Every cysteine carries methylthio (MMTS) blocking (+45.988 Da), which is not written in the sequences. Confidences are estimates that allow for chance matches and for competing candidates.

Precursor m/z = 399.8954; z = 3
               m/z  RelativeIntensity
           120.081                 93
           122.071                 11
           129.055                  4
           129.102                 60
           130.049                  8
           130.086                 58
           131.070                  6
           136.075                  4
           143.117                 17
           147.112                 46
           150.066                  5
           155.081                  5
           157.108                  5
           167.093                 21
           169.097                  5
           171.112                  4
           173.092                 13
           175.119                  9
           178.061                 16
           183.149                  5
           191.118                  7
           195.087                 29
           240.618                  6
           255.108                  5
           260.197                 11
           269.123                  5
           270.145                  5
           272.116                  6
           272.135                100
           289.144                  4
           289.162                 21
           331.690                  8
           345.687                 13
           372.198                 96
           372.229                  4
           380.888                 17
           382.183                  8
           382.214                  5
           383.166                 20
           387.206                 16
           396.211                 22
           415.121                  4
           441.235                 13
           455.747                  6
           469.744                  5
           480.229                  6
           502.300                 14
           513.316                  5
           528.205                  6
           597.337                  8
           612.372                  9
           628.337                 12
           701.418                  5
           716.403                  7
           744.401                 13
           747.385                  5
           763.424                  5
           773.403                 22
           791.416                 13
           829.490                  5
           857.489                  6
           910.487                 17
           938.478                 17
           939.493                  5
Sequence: GHERPLTFLK
Confidence in the match: firm, 99%
Modified residues: none; Formula: C55H88N16O14; Theoretical neutral mass: 1196.6666 Da; Precursor error: -1.9 ppm; Protein match: Eukaryotic translation initiation factor 3 subunit I (AXG93_4022s1010, A0A176VZ51); Neutral mass: 1196.664 Da; Order not fixed by the main ion series: E3-R4
Fragment assignments: immonium F (120.081); y1-H2O (129.102); y1-NH3 (130.086); y1 (147.112); b2 (195.087); b7 2+ (396.211); b7-H2O (773.403); a2 (167.093); y9 3+ (380.888); b8 (938.478); a8 (910.487); b7-H2O 2+ (387.206); y8 2+ (502.300); b6 2+ (345.687); b7 (791.416); y2 (260.197); b4 2+ (240.618); b4 (480.229); b8 2+ (469.744); y6-NH3 (701.418); a7 (763.424); b5 2+ (289.144)

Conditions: The sample material stems from Marchantia polymorpha. Digestion protease: trypsin. MS/MS on Orbitrap Exploris 480, fragmentation by HCD.